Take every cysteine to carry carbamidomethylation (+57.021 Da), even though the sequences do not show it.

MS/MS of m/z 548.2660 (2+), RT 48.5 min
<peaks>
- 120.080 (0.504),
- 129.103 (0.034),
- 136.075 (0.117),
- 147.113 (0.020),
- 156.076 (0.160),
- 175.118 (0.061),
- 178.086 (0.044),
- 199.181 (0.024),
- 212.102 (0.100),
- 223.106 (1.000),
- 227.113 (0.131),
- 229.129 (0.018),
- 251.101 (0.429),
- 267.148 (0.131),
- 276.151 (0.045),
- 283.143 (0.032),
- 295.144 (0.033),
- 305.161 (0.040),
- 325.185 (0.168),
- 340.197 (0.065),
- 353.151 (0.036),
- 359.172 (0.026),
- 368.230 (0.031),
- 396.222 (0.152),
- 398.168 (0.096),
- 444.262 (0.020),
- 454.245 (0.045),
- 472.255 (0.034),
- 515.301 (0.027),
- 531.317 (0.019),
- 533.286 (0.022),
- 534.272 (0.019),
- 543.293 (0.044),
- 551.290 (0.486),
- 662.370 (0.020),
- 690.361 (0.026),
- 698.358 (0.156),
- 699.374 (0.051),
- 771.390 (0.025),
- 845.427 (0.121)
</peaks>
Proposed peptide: SYFFPNLAH (confidence 0.99)
Elemental formula: C54H70N12O13; Explained intensity: 86%; Bonds covered: 6 of 8; Protein: Guanyl-specific ribonuclease pgl-1 (pgl-1, Q9TZQ3); Protein positions: 16-24; Organism: Caenorhabditis elegans; Observed mass: 1094.517 Da; Stretches of unproven order: S1-Y2, P5-N6
Marked peaks:
<peaks>
- 120.080 (0.504) "imm F",
- 129.103 (0.034) "none",
- 136.075 (0.117) "imm Y",
- 147.113 (0.020) "none",
- 156.076 (0.160) "y1",
- 175.118 (0.061) "none",
- 178.086 (0.044) "none",
- 199.181 (0.024) "none",
- 212.102 (0.100) "int(PN)",
- 223.106 (1.000) "a2",
- 227.113 (0.131) "y2",
- 229.129 (0.018) "none",
- 251.101 (0.429) "b2",
- 267.148 (0.131) "int(FF-CO)",
- 276.151 (0.045) "y5^2",
- 283.143 (0.032) "none",
- 295.144 (0.033) "int(FF)",
- 305.161 (0.040) "none",
- 325.185 (0.168) "int(PNL)",
- 340.197 (0.065) "y3",
- 353.151 (0.036) "none",
- 359.172 (0.026) "int(FPN)",
- 368.230 (0.031) "none",
- 396.222 (0.152) "int(PNLA)",
- 398.168 (0.096) "b3",
- 444.262 (0.020) "none",
- 454.245 (0.045) "none",
- 472.255 (0.034) "int(FPNL)",
- 515.301 (0.027) "none",
- 531.317 (0.019) "none",
- 533.286 (0.022) "none",
- 534.272 (0.019) "none",
- 543.293 (0.044) "none",
- 551.290 (0.486) "y5",
- 662.370 (0.020) "none",
- 690.361 (0.026) "none",
- 698.358 (0.156) "y6",
- 699.374 (0.051) "none",
- 771.390 (0.025) "none",
- 845.427 (0.121) "y7"
</peaks>

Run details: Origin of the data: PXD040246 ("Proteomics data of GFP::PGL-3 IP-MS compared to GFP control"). In terms of species, the sample is from Caenorhabditis elegans. Experimental condition: material: embryos; treatment: heat stress (26 °C); extract: GFP-Trap immunoprecipitation. The sample was digested using trypsin. Instrument: Orbitrap Exploris 480, HCD.